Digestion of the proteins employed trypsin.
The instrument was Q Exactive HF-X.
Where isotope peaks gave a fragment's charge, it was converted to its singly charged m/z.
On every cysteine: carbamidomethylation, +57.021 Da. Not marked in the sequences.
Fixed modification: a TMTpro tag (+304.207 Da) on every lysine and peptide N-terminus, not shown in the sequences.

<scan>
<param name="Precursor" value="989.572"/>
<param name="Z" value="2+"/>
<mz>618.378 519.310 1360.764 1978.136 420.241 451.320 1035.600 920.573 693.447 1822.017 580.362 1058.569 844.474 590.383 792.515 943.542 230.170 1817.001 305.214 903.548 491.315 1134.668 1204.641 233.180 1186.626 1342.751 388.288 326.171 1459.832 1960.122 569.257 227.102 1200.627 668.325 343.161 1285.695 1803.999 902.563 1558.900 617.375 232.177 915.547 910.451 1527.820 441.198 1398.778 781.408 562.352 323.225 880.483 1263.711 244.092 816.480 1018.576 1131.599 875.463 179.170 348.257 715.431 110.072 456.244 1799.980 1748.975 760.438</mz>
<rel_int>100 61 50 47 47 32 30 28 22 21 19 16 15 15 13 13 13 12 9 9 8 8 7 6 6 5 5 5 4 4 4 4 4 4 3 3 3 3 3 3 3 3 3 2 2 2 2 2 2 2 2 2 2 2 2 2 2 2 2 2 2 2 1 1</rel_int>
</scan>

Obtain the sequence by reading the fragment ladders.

The precursor at m/z 989.572, charge 2+, has a neutral mass of 1977.129 Da.

From the C-terminus, the y series, with water plus one proton (19.018) as its origin:
y1 451.320: +432.302 = K(+304.21)
y2 580.362: +129.042 = E
y3 693.447: +113.085 = L/I
y4 792.515: +99.068 = V
y5 920.573: +128.058 = Q
y6 1035.600: +115.027 = perhaps D
y7 1134.668: +99.068 = V
y8 1263.711: +129.043 = E
y9 1360.764: +97.053 = P
y10 1459.832: +99.068 = V
y11 1558.900: +99.068 = V
Spacing between the final y ion and MH+: 419.24 = D with the terminal +304.21

For the b series, read from the N-terminus and start from a proton (1.007):
b1 420.241: +419.234 = D with the terminal +304.21
b2 519.310: +99.069 = V
b3 618.378: +99.068 = V
b4 715.431: +97.053 = P
b5 844.474: +129.043 = E
b6 943.542: +99.068 = V
b7 1058.569: +115.027 = perhaps D
b8 1186.626: +128.057 = Q
b9 1285.695: +99.069 = V
b10 1398.778: +113.083 = L/I
b11 1527.820: +129.042 = E
Step from the last b ion to MH+ less water: 432.31 = K(+304.21)

Putting the steps together: DVVPEV[115.027 Da]QVLEK. This is not a full sequence. L stands for leucine or isoleucine, which have the same mass.

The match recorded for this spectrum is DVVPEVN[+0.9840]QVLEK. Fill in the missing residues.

The gap of 115.027 is N[+0.9840], calculated 115.027.
Peptide mass: 1977.128 Da (calculated).

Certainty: firm
Peak identities: y_1+ at 451.320 | y_2+ at 580.362 | y_3+ at 693.447 | y_4+ at 792.515 | y_5+ at 920.573 | y_6+ at 1035.600 | y_7+ at 1134.668 | y_8+ at 1263.711 | y_9+ at 1360.764 | y_10+ at 1459.832 | y_11+ at 1558.900 | b_1+ at 420.241 | b_2+ at 519.310 | b_3+ at 618.378 | b_4+ at 715.431 | b_5+ at 844.474 | b_6+ at 943.542 | b_7+ at 1058.569 | b_8+ at 1186.626 | b_9+ at 1285.695 | b_10+ at 1398.778 | b_11+ at 1527.820 | y_2-H2O+ at 562.352 | y_5-H2O+ at 902.563 | y_5-NH3+ at 903.548 | y_6-NH3+ at 1018.576 | y_9-H2O+ at 1342.751 | a_2+ at 491.315 | a_3+ at 590.383 | a_5+ at 816.480 | a_6+ at 915.547 | parent+ at 1978.136 | internal PE at 227.102 | internal N[+0.9840]Q at 244.092 | internal VPE at 326.171 | internal VN[+0.9840]Q at 343.161 | internal PEVN[+0.9840] at 441.198 | internal N[+0.9840]QVL at 456.244 | internal PEVN[+0.9840]Q at 569.257 | internal PEVN[+0.9840]QV at 668.325 | cleaved tag at 305.214